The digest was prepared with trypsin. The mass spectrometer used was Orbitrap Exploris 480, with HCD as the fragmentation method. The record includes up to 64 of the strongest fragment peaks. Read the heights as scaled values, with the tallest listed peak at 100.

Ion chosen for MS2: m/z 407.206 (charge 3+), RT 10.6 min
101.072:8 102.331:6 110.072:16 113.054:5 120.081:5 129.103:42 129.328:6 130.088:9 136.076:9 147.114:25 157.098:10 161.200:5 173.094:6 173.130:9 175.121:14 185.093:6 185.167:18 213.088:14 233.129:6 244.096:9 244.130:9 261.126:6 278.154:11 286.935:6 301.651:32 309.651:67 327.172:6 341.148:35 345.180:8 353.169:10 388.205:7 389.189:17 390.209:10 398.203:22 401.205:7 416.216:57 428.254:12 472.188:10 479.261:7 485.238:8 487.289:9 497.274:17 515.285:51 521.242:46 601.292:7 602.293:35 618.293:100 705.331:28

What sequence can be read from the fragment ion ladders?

Taking the precursor at m/z 407.206 with its charge of 3+, we get a neutral mass of 1218.596 Da.

Starting from water plus a proton (19.018), the y series reads from the C-terminus:
y1 147.114: +128.096 = K
y2 278.154: +131.040 = M
y4 521.242: +243.088 = a gap (could be D + Q, or E + N, or G + W, in either order)
y5 618.293: +97.051 = P
y6 705.331: +87.038 = S
Intact peptide (MH+) less the final y ion: 514.27 = residues not identified by this step

In the b series, reading runs from the N-terminus and begins at a proton (1.007):
b2 244.130: +243.123 = a gap (could be D + K, or R + S, in either order)
b3 345.180: +101.050 = T
b4 416.216: +71.036 = A
b5 515.285: +99.069 = V

Result: [243.123 Da]TAVSP[243.088 Da]MK, incomplete where a mass is shown.

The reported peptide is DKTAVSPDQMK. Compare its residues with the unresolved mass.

243.123 = DK (calculated 243.122)
243.088 = DQ (calculated 243.086)
Peptide mass: 1218.591 Da (calculated).

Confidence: 99%
Ions assigned: 147.114 is y1, 278.154 is y2, 521.242 is y4, 261.126 is y4²⁺, 618.293 is y5, 309.651 is y5²⁺, 705.331 is y6, 353.169 is y6²⁺, 244.130 is b2, 345.180 is b3, 173.094 is b3²⁺, 416.216 is b4, 515.285 is b5, 129.103 is y1-H2O, 130.088 is y1-NH3, 388.205 is y3-H2O, 389.189 is y3-NH3, 327.172 is b3-H2O, 398.203 is b4-H2O, 497.274 is b5-H2O, 487.289 is a5, 401.205 is p-H2O³⁺, 157.098 is int. SP-CO, 185.093 is int. SP, 213.088 is int. PD, 244.096 is int. DQ, 341.148 is int. PDQ, 472.188 is int. PDQM, 101.072 is imm(Q)